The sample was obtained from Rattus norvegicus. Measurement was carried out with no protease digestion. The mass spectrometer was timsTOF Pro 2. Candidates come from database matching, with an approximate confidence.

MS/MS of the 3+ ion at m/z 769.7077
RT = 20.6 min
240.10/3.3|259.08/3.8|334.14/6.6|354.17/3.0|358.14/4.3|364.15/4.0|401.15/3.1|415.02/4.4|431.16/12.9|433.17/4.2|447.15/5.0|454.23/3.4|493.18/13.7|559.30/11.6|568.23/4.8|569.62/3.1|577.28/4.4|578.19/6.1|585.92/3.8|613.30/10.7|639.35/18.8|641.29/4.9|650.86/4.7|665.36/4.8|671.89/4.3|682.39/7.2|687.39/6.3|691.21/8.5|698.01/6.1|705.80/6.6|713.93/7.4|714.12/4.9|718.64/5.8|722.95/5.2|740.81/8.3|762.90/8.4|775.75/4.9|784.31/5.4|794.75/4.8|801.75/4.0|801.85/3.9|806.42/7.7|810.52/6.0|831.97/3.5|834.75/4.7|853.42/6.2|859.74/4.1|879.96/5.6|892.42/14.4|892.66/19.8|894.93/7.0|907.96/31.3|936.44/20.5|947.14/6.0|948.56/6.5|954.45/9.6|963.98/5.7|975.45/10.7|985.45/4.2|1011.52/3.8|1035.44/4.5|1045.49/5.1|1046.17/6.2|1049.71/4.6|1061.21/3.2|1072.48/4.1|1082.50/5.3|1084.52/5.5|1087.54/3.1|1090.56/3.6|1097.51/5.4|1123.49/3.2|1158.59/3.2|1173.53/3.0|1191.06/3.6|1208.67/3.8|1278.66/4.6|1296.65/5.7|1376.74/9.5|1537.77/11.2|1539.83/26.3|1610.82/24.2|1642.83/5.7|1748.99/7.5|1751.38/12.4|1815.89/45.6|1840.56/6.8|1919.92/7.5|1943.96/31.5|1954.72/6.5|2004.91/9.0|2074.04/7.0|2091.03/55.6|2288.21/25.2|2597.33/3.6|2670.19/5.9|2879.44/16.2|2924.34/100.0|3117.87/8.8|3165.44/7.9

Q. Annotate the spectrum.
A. {"y5": 559.30, "y6 +K": 687.39, "y11++": 639.35, "y12 +V": 1376.74, "y14 +SF": 1610.82, "y16++ +GF": 907.96, "y17 +E": 1943.96, "y18 +F": 2091.03, "b3 +SEF": 364.15, "b4 +E": 493.18, "b7 +GFS": 784.31, "y17-NH3++": 963.98, "int FEG": 334.14}

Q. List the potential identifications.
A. SEFEGFSFVNSEFLKPEVKS, probability 0.99

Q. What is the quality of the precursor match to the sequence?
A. -4.1 ppm, based on a calculated m/z of 769.7108.